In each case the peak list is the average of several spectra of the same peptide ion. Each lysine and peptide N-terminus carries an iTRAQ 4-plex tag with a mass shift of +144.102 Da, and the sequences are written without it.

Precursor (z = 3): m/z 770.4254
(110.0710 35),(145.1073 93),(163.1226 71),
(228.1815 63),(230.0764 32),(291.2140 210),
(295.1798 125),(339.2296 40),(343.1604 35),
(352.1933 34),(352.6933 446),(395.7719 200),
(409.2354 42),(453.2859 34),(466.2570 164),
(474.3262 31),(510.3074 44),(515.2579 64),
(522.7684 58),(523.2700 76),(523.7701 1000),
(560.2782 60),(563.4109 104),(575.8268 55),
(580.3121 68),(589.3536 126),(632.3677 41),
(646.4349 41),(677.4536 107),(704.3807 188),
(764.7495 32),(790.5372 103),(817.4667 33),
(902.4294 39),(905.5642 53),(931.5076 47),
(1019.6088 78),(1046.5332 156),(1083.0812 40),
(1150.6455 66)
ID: GKDDINDIMNDLNKK, very strong, 99%
Formula: C87[13C]12H169N25[15N]4O31S; Order not fixed by the main ion series: G1-K2
Marked peaks:
(110.0710 35) (n/a),(145.1073 93) (intact tag),(163.1226 71) (n/a),
(228.1815 63) (n/a),(230.0764 32) (int ND),(291.2140 210) (y1),
(295.1798 125) (b3^2),(339.2296 40) (y3^2),(343.1604 35) (int DIN),
(352.1933 34) (n/a),(352.6933 446) (b4^2),(395.7719 200) (y4^2),
(409.2354 42) (b5^2),(453.2859 34) (y5^2),(466.2570 164) (b6^2),
(474.3262 31) (b2),(510.3074 44) (y6^2),(515.2579 64) (b7-NH3^2),
(522.7684 58) (n/a),(523.2700 76) (n/a),(523.7701 1000) (b7^2),
(560.2782 60) (n/a),(563.4109 104) (y2),(575.8268 55) (y7^2),
(580.3121 68) (b8^2),(589.3536 126) (b3),(632.3677 41) (y8^2),
(646.4349 41) (n/a),(677.4536 107) (y3),(704.3807 188) (b4),
(764.7495 32) (precursor-NH3^3),(790.5372 103) (y4),(817.4667 33) (b5),
(902.4294 39) (n/a),(905.5642 53) (y5),(931.5076 47) (b6),
(1019.6088 78) (y6),(1046.5332 156) (b7),(1083.0812 40) (n/a),
(1150.6455 66) (y7)

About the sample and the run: The sample under study is from Plasmodium falciparum. Frag. method: HCD.